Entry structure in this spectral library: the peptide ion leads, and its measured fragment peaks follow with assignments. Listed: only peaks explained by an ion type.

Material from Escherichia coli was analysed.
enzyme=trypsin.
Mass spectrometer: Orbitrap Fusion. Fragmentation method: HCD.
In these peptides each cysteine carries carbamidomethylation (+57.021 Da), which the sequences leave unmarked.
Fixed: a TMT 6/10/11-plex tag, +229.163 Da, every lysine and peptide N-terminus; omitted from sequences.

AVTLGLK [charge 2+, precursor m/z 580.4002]
273.218 40 a1
301.213 100 b1
372.287 29 a2
376.282 81 y1
400.282 79 b2
483.319 9 b3-H2O
489.366 25 y2
501.330 76 b3
546.387 99 y3
571.395 18 p-H2O++
586.418 14 a4
596.402 10 b4-H2O
614.413 51 b4
659.471 55 y4
671.435 53 b5
756.523 12 a6
760.518 92 y5
784.518 35 b6
859.586 63 y6
Confidence: confident